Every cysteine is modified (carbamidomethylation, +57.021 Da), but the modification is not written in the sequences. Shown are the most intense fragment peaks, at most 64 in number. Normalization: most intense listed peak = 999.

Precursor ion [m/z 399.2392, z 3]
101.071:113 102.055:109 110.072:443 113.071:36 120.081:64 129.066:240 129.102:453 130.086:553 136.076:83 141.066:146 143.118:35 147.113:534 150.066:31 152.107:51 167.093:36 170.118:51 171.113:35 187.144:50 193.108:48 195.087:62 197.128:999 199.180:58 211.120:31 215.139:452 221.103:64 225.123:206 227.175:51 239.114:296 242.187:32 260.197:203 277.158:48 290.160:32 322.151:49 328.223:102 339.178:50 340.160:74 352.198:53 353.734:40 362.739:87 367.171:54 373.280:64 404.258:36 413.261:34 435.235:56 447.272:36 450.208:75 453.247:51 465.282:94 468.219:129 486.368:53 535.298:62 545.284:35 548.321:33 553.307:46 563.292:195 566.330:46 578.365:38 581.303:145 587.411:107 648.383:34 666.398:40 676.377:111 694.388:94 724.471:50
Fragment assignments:
y1 +K	147.11
y2 +L	260.20
y3 +L	373.28
y3^2	187.14
y4 +L	486.37
y5 +T	587.41
y6 +H	724.47
y6^2	362.74
y7^2 +T	413.26
y1-H2O	129.10
y1-NH3	130.09
y2-H2O	242.19
y6-H2O^2	353.73
y7-H2O^2	404.26
b2-H2O	225.12
a1	102.06
a2	215.14
int. THT-H2O	322.15
int. TLL	328.22
int. THT	340.16
int. HTL	352.20
int. GATH	367.17
int. THTL	453.25
int. HTLL	465.28
immonium H	110.07
Peptide call: ELGATHTLLLK
Confidence: 99%
Modified residues: none; Elemental formula: C54H94N14O16; Calculated monoisotopic mass: 1194.6972 Da; Error: -1.2 ppm; Residues whose order the peaks leave open: E1-A4

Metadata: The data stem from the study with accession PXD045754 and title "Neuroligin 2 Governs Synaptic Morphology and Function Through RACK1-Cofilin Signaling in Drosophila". The biological source of the sample is Drosophila melanogaster. Conditions of this sample: extract: affinity pull-down. Proteolytic enzyme: trypsin. Mass spectrometer Q Exactive, fragmentation HCD.